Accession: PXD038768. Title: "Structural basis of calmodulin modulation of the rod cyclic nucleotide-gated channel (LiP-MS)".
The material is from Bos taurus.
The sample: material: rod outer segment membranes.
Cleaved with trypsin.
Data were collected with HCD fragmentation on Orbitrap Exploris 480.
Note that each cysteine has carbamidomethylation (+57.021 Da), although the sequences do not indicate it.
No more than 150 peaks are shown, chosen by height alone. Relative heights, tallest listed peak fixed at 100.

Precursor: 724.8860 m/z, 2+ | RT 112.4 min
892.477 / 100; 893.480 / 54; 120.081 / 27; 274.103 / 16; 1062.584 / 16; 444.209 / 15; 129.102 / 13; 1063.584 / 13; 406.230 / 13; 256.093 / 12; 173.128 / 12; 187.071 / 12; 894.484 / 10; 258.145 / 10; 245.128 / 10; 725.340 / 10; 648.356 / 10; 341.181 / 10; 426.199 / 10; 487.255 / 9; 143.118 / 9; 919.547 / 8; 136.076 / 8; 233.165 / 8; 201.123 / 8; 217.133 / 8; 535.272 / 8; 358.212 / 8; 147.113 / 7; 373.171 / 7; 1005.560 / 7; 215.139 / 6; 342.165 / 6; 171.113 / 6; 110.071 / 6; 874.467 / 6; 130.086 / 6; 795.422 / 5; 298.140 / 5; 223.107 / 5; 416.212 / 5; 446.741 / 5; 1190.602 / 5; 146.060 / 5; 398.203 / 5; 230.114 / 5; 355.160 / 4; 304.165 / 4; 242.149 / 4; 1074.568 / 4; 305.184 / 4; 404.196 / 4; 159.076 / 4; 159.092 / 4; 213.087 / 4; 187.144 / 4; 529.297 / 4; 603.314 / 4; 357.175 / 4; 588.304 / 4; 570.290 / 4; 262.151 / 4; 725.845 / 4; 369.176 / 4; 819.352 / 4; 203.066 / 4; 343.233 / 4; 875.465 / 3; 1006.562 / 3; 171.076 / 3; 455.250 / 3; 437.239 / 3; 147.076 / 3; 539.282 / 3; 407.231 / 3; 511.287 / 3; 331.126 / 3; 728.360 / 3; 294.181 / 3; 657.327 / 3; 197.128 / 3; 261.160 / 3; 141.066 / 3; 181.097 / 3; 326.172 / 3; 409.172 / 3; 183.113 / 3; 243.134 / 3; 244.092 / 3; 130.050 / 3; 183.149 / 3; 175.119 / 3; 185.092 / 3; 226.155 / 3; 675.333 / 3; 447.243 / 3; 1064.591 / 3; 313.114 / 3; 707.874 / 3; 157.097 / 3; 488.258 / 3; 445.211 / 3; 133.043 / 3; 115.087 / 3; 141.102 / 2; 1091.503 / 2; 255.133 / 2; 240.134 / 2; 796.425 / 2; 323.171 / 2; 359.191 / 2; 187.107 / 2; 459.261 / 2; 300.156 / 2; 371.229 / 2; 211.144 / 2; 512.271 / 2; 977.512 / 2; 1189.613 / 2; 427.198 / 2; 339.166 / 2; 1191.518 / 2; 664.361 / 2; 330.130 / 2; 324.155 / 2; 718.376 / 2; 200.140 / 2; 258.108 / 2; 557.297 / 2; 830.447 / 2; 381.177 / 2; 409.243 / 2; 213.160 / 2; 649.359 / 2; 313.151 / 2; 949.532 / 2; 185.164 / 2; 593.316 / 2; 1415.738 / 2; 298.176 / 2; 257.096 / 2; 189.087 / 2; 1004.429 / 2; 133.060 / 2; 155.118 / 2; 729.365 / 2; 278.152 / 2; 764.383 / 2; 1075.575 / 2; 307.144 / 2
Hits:
1. ADSLGIPFLETSAK: 99%
Mods: none
Intensity explained: 65%
Cleavages seen: 11 of 13
Ion assignments: 120.081 -> imm. F, 129.102 -> y1-H2O, 130.086 -> y1-NH3, 143.118 -> internal LG-CO, 147.113 -> y1, 159.076 -> a2, 171.076 -> internal TS-H2O, 171.113 -> internal LG, 183.149 -> internal IP-CO, 187.071 -> b2, 189.087 -> internal TS, 200.140 -> y2-H2O, 201.123 -> y2-NH3, 203.066 -> internal DS, 211.144 -> internal IP, 215.139 -> internal LE-CO, 217.133 -> internal PF-CO, 233.165 -> internal FL-CO, 240.134 -> internal SLG-H2O, 243.134 -> internal LE, 245.128 -> internal PF, 256.093 -> b3-H2O, 257.096 -> b3-H2O 13C, 258.145 -> internal SLG, 261.160 -> internal FL, 274.103 -> b3, 305.184 -> y3, 358.212 -> internal IPF, 369.176 -> b4-H2O, 371.229 -> internal SLGI, 373.171 -> internal DSLG, 406.230 -> y4, 407.231 -> y4 13C, 416.212 -> a5, 426.199 -> b5-H2O, 427.198 -> b5-H2O 13C, 444.209 -> b5, 445.211 -> b5 13C, 446.741 -> y8²⁺, 447.243 -> y8²⁺ 13C, 487.255 -> internal PFLE, 488.258 -> internal PFLE 13C, 529.297 -> a6, 535.272 -> y5, 539.282 -> b6-H2O, 557.297 -> b6, 588.304 -> internal PFLET, 648.356 -> y6, 649.359 -> y6 13C, 675.333 -> internal PFLETS, 795.422 -> y7, 796.425 -> y7 13C, 874.467 -> y8-H2O, 875.465 -> y8-H2O 13C, 892.477 -> y8, 893.480 -> y8 13C, 894.484 -> y8 13C2, 1005.560 -> y9, 1006.562 -> y9 13C, 1062.584 -> y10, 1063.584 -> y10 13C, 1064.591 -> y10 13C2